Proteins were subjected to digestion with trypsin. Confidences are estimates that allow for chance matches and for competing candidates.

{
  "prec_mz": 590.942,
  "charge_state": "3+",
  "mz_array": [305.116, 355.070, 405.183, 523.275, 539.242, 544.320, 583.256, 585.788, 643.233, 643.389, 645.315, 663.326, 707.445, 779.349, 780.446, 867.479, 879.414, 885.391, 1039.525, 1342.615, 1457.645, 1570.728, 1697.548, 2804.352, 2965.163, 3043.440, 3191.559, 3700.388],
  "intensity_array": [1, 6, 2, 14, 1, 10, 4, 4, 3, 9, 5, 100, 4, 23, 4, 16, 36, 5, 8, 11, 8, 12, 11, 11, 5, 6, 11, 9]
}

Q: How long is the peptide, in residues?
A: The peptide is 17 residues long.

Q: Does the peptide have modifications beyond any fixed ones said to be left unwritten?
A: No, nothing to report.

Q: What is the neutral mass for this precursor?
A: 1769.804 Da, where the mass equals 3 times (m/z − 1.00728).

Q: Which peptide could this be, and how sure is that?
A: AEIDGDMGDSHVGLQAR - 99%

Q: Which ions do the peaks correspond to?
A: 544.320: y5, 585.788: y11^2, 643.389: y6, 780.446: y7, 867.479: y8, 1039.525: y10, 1342.615: y13, 1457.645: y14, 1570.728: y15

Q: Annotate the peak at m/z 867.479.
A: The ion y8 gives the peak at m/z 867.479; it corresponds to the last 8 residues (SHVGLQAR), charge 1+.

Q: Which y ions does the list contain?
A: y5, y6, y7, y8, y10, y11, y13, y14 and y15.

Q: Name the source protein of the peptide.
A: Protein RecA (recA, Q18BJ4), residues 154 to 170.